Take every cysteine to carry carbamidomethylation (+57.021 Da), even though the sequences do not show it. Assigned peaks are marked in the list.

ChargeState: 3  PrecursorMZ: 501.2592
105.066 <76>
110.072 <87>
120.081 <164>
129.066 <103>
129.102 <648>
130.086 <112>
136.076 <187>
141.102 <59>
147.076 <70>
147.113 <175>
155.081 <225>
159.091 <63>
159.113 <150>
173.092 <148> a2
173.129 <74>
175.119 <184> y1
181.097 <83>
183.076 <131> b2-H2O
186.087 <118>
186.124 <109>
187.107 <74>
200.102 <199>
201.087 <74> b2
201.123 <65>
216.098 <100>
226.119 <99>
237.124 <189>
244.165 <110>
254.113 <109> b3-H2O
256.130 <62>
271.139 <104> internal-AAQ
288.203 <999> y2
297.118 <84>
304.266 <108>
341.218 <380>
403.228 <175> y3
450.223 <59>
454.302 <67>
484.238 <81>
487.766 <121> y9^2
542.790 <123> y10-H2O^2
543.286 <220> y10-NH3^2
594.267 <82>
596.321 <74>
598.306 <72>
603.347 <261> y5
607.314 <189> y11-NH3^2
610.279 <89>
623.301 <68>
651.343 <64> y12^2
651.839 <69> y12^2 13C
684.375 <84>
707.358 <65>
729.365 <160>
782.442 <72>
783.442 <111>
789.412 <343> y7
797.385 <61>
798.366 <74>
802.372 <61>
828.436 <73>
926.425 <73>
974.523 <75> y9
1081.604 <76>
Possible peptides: {"EAAQQGKGESLDLR": "very strong, 99%"}
Mods: none; Formula: C61H104N20O24; Calculated monoisotopic mass: 1500.7532 Da; Share of listed intensity explained: 38%; Bonds covered: 7 of 13; Protein match: HTH La-type RNA-binding domain-containing protein (TGGT1_268950, S7V5D6); Taxon: Toxoplasma gondii; Observed mass: 1500.756 Da; Order not fixed by the main ion series: E1-A2, A3-Q5, G6-K7, G8-E9, S10-L11

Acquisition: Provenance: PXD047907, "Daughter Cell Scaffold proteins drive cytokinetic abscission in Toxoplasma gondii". The sample analysed here came from Toxoplasma gondii GT1. Sample conditions: material: tachyzoites. Digestion was done with trypsin. Spectrometer: Q Exactive.